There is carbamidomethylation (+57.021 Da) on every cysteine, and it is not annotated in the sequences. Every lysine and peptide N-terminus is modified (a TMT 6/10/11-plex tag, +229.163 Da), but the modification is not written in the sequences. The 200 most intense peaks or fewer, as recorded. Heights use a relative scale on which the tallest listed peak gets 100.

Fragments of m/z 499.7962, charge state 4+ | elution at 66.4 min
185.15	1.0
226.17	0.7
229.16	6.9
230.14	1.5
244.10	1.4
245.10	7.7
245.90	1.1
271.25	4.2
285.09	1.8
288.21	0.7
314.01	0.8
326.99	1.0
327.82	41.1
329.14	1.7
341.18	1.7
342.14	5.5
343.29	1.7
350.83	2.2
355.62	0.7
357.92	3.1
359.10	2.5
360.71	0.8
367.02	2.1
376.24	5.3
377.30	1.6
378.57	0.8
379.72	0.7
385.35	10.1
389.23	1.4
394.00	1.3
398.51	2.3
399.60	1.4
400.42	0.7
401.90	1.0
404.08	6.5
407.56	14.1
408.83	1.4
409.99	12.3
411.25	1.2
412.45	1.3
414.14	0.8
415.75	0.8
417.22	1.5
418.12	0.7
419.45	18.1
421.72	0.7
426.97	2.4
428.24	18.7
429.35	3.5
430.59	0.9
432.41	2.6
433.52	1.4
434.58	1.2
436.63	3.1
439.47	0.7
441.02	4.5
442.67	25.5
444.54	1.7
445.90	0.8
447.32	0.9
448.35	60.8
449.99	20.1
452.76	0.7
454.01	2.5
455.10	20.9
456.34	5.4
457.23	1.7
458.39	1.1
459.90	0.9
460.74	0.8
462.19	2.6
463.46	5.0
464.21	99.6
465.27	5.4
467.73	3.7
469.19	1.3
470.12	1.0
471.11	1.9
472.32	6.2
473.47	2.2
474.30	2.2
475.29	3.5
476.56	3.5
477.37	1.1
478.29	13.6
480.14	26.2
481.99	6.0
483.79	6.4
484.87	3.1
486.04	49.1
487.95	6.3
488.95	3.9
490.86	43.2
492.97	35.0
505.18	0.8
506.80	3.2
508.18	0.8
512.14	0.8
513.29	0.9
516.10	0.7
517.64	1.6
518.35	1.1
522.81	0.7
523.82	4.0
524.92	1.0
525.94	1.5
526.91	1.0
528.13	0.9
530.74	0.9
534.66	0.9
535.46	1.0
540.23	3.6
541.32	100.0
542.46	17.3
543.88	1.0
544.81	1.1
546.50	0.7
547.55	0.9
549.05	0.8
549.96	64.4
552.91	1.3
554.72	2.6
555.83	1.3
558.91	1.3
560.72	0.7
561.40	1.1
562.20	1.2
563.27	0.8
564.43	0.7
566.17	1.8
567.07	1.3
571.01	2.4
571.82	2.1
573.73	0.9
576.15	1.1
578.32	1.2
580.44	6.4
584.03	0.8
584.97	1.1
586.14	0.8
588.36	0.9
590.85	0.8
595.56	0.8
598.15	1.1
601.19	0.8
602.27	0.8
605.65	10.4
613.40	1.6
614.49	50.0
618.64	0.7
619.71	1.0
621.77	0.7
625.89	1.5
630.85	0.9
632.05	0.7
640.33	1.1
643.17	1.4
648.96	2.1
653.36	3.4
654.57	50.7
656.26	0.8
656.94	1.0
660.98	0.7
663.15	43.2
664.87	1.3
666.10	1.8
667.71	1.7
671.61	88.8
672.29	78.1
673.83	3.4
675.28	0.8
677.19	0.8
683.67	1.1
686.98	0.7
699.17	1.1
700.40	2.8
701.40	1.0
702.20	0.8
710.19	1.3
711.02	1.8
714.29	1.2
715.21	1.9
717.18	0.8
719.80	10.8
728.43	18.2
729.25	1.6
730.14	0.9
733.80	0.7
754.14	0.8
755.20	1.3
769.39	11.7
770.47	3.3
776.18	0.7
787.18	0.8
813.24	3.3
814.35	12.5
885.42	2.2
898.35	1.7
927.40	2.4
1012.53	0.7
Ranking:
1. VVLLDENFHPLNK, confident, 99%
Mods: only the fixed ones
Formula: C87[13C]8H152N20[15N]2O24
Monoisotopic mass: 1995.1559 Da
Mass error: -0.1 ppm
Share of listed intensity explained: 51%
Bond coverage: 9 of 12
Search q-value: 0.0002
Residues whose order the peaks leave open: V1-V2, P10-N12
What each peak is: [(376.24, "y1"), (700.40, "y4"), (419.45, "y5 2+"), (492.97, "y6 2+"), (549.96, "y7 2+"), (614.49, "y8 2+"), (409.99, "y8 3+"), (671.61, "y9 2+"), (448.35, "y9 3+"), (728.43, "y10 2+"), (486.04, "y10 3+"), (428.24, "b2"), (541.32, "b3"), (654.57, "b4"), (327.82, "b4 2+"), (769.39, "b5"), (385.35, "b5 2+"), (449.99, "b6 2+"), (648.96, "b9 2+"), (719.80, "y10-NH3 2+ or y10-H2O 2+"), (377.30, "y1 iso1"), (429.35, "b2 iso1"), (542.46, "b3 iso1"), (701.40, "y4 iso1"), (770.47, "b5 iso1")]

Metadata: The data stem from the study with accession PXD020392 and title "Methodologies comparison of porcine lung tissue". Species: Sus scrofa domesticus. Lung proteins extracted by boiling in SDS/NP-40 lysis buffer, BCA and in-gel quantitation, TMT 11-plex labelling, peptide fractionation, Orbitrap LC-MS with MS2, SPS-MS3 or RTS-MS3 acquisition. Conditions of this sample: material: lung tissue; tmt mix: control and hydrogen sulfide inhalation lung samples; fraction: fraction 4. The proteins underwent trypsin digestion. Note that the data were acquired on Orbitrap Fusion Lumos with CID fragmentation. Fragment m/z values are accurate only to about 0.5.